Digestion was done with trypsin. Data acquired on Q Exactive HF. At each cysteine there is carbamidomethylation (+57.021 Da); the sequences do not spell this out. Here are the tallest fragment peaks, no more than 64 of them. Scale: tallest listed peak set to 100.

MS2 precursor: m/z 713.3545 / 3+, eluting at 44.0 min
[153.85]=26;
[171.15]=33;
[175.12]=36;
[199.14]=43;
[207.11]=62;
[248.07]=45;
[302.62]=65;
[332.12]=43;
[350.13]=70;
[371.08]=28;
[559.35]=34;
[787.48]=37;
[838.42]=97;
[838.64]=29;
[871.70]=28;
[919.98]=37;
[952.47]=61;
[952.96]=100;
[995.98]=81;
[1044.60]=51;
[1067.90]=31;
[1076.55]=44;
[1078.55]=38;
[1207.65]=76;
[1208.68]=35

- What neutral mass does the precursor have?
  The value is 2137.042 Da, the product of (m/z − 1.00728) and 3.

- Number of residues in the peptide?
  The peptide is 18 residues long.

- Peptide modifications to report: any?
  Negative.

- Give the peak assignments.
  175.12 = y1, 559.35 = y5, 787.48 = y7, 1044.60 = y9, 1207.65 = y10, 838.42 = y14^2, 952.47 = y16^2, 995.98 = y17^2, 350.13 = b3, 332.12 = b3-H2O, 207.11 = a2

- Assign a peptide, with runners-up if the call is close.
  FSDISDEHYEKEVTLVAR (99%)

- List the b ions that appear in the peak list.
  b3.

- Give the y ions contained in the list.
  y1, y5, y7, y9, y10, y14, y16 and y17.

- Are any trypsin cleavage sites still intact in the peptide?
  Cleavage did not occur after K11; the total is 1.

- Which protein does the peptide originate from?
  Aspartate--tRNA ligase, cytoplasmic (ASPBRDRAFT_123323, A0A1L9ULU7), residues 89 to 106.